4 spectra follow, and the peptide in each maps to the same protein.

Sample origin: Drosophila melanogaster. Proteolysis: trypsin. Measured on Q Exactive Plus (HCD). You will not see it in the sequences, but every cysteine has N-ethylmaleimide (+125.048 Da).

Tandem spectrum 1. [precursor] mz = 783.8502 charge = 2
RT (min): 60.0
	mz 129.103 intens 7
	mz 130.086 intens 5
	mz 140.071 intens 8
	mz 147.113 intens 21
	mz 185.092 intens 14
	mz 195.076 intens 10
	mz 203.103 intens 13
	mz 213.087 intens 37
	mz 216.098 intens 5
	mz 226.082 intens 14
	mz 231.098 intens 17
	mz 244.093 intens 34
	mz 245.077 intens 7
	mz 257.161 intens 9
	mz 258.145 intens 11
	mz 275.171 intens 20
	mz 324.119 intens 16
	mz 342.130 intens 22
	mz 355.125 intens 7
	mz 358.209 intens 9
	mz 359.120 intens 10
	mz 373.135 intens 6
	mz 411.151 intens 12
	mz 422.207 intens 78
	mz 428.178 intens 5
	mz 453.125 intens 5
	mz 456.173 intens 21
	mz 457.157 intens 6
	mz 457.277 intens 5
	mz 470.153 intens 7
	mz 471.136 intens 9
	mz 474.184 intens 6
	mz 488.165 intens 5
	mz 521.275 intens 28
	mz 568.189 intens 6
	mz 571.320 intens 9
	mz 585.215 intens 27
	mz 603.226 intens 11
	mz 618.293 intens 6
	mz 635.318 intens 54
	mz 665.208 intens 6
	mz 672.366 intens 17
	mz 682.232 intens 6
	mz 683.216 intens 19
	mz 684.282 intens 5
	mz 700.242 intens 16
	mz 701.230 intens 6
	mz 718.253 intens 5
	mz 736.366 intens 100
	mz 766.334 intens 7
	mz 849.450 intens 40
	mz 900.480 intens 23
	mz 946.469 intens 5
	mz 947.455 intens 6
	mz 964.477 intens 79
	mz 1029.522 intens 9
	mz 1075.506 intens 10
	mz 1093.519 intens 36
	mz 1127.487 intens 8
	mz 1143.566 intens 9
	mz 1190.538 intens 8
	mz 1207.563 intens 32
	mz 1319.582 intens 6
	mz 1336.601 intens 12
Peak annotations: y1 +K (147.113); y2 +Q (275.171); y3 +M[Oxidation] (422.207); y4 +V (521.275); y5 +N (635.318); y6 +T (736.366); y7 +L (849.450); y8 +D (964.477); y9 +E (1093.519); y10 +N (1207.563); y11 +E (1336.601); b2 +ET (231.098); b4 +EN (474.184); b5 +E (603.226); b6 +D (718.253); y1-H2O (129.103); y1-NH3 (130.086); y2-H2O (257.161); y2-NH3 (258.145); y3-CH4SO (358.209); y4-CH4SO (457.277); y5-CH4SO (571.320); y5-NH3 (618.293); y6-CH4SO (672.366); y8-CH4SO (900.480); y8-H2O (946.469); y8-NH3 (947.455); y9-CH4SO (1029.522); y9-H2O (1075.506); y10-CH4SO (1143.566); y10-NH3 (1190.538); y11-NH3 (1319.582); b2-H2O (213.087); b3-H2O (342.130); b4-H2O (456.173); b4-NH3 (457.157); b5-H2O (585.215); b6-H2O (700.242); b6-NH3 (701.230); b10-H2O (1127.487); a2 (203.103); int TN (216.098); int EN-H2O (226.082); int EN (244.093); int ED (245.077); int ENE-H2O (355.125); int NED (359.120); int ENE (373.135); int ENED (488.165)
Ranking:
1. ETENEDLTNVM[Oxidation]QK, 99%

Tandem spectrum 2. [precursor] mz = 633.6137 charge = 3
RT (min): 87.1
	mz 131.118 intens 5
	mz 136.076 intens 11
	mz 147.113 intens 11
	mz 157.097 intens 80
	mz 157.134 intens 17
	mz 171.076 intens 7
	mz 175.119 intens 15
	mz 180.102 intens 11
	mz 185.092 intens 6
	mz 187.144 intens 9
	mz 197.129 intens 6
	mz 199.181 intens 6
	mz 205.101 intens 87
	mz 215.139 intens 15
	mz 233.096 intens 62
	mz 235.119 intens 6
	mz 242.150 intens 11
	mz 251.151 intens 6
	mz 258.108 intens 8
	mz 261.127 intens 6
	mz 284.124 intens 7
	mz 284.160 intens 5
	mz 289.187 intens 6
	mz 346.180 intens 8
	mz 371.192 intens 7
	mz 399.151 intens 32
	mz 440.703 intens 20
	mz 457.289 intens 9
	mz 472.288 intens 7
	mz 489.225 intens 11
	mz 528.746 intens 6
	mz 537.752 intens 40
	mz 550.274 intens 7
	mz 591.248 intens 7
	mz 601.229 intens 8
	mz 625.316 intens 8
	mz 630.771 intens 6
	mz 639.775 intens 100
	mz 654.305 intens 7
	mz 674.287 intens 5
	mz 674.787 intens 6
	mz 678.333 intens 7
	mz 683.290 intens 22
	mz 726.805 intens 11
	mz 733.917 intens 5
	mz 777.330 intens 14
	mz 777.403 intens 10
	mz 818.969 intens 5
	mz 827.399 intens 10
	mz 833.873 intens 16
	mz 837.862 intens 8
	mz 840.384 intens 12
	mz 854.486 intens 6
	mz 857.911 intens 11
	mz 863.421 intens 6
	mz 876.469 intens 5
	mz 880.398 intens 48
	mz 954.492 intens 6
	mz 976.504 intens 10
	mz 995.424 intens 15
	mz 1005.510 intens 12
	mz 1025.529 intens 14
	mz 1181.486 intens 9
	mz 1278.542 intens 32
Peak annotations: y1 +K (147.113); y3 +AA (289.187); y5 +CH (654.305); y7 +PE (880.398); y7++ (440.703); y8 +D (995.424); y10 +GE (1181.486); y10++ (591.248); y11 +P (1278.542); y11++ (639.775); y12++ +S (683.290); y13++ +S (726.805); y14++ +T (777.330); y15++ +L (833.873); b2 +TM (233.096); b3 +L (346.180); y11-H2O++ (630.771); y12-H2O++ (674.287); a2 (205.101); int SP-CO (157.097); int SP (185.092); int LT-CO (187.144); int LT-H2O (197.129); int LT (215.139); int PGE (284.124); int PGED (399.151); y12-H2O++ isotope (674.787)
Ranking:
1. TMLTSSPGEDPECHAAK, 99%
Probable second peptide in the scan: IM[Oxidation]EVVNNFQR/2 at m/z 633.32, with y1 (175.119); b2 (261.127); y5 (678.333); y6 (777.403); y7 (876.469); y8 (1005.510)

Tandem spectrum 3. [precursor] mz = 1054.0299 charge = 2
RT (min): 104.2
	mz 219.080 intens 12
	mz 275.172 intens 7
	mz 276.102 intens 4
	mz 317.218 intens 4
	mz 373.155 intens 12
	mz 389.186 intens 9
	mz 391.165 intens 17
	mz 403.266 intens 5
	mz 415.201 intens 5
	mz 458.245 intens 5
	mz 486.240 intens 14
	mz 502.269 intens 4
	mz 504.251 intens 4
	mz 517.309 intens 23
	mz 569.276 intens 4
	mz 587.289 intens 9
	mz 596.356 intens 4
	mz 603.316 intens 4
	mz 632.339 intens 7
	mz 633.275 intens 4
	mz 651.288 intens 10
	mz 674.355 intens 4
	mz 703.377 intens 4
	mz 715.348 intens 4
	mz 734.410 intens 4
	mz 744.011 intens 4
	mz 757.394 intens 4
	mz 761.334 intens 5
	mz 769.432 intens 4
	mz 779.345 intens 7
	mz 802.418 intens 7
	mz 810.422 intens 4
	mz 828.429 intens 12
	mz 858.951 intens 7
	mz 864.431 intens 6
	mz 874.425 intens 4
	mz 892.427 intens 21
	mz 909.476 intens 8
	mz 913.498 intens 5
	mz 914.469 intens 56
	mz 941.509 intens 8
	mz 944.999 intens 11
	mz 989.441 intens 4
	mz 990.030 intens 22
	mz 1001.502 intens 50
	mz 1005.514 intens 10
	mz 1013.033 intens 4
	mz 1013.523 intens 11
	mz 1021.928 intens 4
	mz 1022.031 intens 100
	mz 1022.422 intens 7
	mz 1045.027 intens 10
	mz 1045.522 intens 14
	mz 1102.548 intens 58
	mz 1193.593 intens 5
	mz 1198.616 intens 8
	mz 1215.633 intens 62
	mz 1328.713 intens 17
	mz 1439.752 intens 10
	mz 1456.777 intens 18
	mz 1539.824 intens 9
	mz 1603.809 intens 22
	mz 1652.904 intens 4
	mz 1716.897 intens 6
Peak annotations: y2 +QK (275.172); y3 +K (403.266); y4 +N (517.309); y5 +D (632.339); y6 +A (703.377); y8 +PN (914.469); y9 +S (1001.502); y10 +T (1102.548); y11 +I (1215.633); y12 +I (1328.713); y13 +Q (1456.777); y14 +M[Oxidation] (1603.809); y14++ (802.418); y15 +I (1716.897); y15++ (858.951); y16++ +T (909.476); y17++ +A (944.999); b2 +AM[Oxidation] (219.080); b4 +AT (391.165); b5 +I (504.251); b6 +M[Oxidation] (651.288); b7 +Q (779.345); b8 +I (892.427); b9 +I (1005.514); b11 +TS (1193.593); y11-NH3 (1198.616); y13-NH3 (1439.752); y14-CH4SO (1539.824); y15-CH4SO (1652.904); b4-H2O (373.155); b5-H2O (486.240); b6-CH4SO (587.289); b6-H2O (633.275); b7-CH4SO (715.348); b7-H2O (761.334); b8-CH4SO (828.429); b8-H2O (874.425); b9-CH4SO (941.509); a8 (864.431); p-CH4SO++ (1022.031); p-H2O++ (1045.027); p-NH3++ (1045.522); int M[Oxidation]Q (276.102); int IM[Oxidation]Q (389.186); int IM[Oxidation]QI (502.269)
Ranking:
1. AM[Oxidation]ATIM[Oxidation]QIITSPNADNKQK, 99%

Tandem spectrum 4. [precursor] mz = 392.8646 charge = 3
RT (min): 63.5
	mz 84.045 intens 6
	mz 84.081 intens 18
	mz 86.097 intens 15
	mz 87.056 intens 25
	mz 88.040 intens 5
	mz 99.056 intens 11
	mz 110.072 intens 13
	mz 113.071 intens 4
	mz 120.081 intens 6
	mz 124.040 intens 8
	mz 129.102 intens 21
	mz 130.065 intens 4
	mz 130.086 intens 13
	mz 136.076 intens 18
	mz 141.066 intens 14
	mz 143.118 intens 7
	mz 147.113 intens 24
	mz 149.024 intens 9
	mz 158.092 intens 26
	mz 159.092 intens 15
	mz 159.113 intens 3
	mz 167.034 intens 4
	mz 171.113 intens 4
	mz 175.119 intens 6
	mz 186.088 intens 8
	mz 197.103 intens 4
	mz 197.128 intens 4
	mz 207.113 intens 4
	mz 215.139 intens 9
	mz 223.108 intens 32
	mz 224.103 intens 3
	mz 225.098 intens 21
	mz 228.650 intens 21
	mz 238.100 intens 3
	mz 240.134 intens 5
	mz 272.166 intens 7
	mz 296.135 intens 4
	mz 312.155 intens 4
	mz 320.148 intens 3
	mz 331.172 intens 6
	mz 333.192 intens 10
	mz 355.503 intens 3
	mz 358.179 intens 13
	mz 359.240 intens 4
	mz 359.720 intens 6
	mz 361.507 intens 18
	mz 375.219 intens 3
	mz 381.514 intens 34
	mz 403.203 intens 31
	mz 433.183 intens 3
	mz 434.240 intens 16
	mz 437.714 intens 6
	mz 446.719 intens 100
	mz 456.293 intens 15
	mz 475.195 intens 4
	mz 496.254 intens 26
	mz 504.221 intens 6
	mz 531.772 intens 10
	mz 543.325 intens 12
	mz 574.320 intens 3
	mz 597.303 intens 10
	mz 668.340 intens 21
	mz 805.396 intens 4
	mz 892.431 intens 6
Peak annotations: y1 +K (147.113); y2 +W (333.192); y3 +T (434.240); y4 +Y (597.303); y5 +A (668.340); y6 +H (805.396); y6++ (403.203); y7 +S (892.431); y7++ (446.719); y8++ +V (496.254); y8+++ (331.172); y9++ +A (531.772); b2 +NA (186.088); y1-H2O (129.102); y1-NH3 (130.086); y7-H2O++ (437.714); a1 (87.056); a2 (158.092); int AV-CO (143.118); int AV (171.113); int SH-CO (197.103); int SH (225.098); int SHA (296.135); immonium K-NH3 (84.081); immonium H (110.072); immonium Y (136.076); immonium W (159.092)
Ranking:
1. NAVSHAYTWK, 99%

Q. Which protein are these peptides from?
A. GH01576p (msk, Q86NK4).

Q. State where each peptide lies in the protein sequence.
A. NAVSHAYTWK (333-342), AMATIMQIITSPNADNKQK (413-431), ETENEDLTNVMQK (554-566), TMLTSSPGEDPECHAAK (723-739).

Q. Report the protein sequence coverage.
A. 6% of the protein: 59 of 1049 residues.